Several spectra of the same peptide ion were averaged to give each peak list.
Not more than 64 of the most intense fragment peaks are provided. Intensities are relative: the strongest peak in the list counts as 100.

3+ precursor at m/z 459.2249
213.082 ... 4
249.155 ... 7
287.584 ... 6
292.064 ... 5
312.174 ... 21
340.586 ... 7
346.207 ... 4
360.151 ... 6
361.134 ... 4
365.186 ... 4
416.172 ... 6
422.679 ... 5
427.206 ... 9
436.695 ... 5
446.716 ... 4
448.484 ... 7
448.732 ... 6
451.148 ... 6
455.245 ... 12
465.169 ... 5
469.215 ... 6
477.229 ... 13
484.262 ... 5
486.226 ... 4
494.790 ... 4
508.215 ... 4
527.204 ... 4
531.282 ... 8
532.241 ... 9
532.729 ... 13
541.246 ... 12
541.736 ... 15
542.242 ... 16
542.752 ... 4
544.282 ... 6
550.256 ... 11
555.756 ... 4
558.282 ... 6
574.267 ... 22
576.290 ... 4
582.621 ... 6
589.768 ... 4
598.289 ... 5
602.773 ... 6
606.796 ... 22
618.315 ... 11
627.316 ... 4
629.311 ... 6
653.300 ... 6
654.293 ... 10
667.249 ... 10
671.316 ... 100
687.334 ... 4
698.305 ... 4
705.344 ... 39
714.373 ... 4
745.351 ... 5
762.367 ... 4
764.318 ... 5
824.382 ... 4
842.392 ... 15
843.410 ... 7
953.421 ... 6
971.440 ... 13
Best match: YIQEHSSNIER
How sure: 0.99
Mods: none
Share of listed intensity explained: 30%
Residues whose order the peaks leave open: E4-H5, N8-R11
Labelled peaks: y6+ 705.344, y10++ 606.796, y9-NH3++ isotope 542.242, y9-NH3++ 541.736, y8+ 971.440, y9-H2O++ 541.246, y9++ 550.256, y5+ 618.315, y4+ 531.282, a2+ 249.155, b5-H2O+ 653.300, y10-NH3++ 598.289, y8++ 486.226, y9-NH3++ 2nd isotope 542.752, y6-H2O+ 687.334

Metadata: The sample under study is from Zea mays. Precursor fragmentation: CID.